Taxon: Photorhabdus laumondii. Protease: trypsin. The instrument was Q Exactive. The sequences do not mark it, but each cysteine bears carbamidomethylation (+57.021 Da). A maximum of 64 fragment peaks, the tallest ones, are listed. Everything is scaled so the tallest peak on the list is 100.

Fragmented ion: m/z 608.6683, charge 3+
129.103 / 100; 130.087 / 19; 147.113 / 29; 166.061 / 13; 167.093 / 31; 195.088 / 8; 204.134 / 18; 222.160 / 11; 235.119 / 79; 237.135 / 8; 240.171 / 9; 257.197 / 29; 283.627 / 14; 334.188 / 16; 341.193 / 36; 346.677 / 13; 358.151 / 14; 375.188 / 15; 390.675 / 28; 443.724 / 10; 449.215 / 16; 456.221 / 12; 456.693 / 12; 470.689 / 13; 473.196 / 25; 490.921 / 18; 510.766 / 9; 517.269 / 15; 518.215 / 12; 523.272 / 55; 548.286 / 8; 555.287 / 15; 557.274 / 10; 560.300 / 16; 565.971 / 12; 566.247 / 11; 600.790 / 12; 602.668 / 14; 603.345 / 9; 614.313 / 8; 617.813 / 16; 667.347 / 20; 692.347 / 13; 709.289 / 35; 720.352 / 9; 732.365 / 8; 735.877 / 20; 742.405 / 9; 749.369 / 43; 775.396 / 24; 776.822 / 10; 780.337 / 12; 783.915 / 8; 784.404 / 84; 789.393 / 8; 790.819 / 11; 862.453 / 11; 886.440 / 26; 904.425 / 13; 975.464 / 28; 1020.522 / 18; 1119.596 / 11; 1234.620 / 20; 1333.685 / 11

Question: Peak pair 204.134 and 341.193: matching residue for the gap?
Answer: Here the gap is 137.059, a match for histidine (H) with its residue mass of 137.059.

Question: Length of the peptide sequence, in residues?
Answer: 17 amino acid residues.

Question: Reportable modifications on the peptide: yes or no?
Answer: Yes. Present: deamidation on N6.

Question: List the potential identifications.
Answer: KKPHVN[Deamidated]VGTIGHVDHGK (very strong)

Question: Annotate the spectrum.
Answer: b2++ at 129.10 | y1-NH3 at 130.09 | y1 at 147.11 | internal GH-CO at 167.09 | internal GH at 195.09 | y2 at 204.13 | internal PH at 235.12 | internal HV at 237.14 | b2-NH3 at 240.17 | b2 at 257.20 | internal PHV at 334.19 | y3 at 341.19 | y6++ at 346.68 | y7++ at 375.19 | internal PHVN[Deamidated] at 449.22 | y4 at 456.22 | y14+++ at 490.92 | y10++ at 510.77 | y15+++ at 523.27 | internal PHVN[Deamidated]V at 548.29 | y5 at 555.29 | y11++ at 560.30 | y16+++ at 565.97 | precursor-H2O+++ at 602.67 | y12++ at 617.81 | y13++ at 667.35 | y6 at 692.35 | y14++ at 735.88 | b14++ at 742.41 | y7 at 749.37 | y15-H2O++ at 775.40 | y15++ at 784.40 | y8 at 862.45 | y10 at 1020.52 | y11 at 1119.60 | y12 at 1234.62 | y13 at 1333.69